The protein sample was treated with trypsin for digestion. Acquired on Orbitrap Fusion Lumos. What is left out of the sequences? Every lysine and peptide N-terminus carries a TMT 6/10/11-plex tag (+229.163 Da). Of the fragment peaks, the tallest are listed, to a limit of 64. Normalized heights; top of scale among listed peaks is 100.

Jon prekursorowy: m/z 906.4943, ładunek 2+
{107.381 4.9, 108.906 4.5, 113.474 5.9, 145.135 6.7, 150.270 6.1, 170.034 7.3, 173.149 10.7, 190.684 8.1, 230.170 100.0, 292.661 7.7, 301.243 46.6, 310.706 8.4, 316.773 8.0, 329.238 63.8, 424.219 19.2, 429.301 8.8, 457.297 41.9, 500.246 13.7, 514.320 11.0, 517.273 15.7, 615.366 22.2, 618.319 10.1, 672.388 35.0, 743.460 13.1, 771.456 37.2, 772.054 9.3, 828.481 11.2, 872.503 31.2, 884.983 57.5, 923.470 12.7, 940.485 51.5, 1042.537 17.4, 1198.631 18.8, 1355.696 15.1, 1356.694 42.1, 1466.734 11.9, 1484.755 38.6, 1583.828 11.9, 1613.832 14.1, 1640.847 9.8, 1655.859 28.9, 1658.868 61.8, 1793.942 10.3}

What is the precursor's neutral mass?
The calculation (m/z − 1.00728) × 2 returns 1810.974 Da.

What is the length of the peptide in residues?
Peptide length = 16 residues.

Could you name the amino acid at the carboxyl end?
R (arginine).

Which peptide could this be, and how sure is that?
1) VQGTGVTPPQTPSGTR | 99%

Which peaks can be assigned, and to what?
tag ion 230.170, a1 301.243, b1 329.238, int. TPPQ 424.219, a2 429.301, b2 457.297, y5-NH3 500.246, b3 514.320, y5 517.273, b4 615.366, y6 618.319, b5 672.388, a6 743.460, b6 771.456, b7 872.503, y9 940.485, y14 1355.696, y15-NH3 1466.734

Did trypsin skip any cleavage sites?
No, none.

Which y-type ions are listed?
y5, y6, y9 and y14.

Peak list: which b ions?
b1, b2, b3, b4, b5, b6 and b7.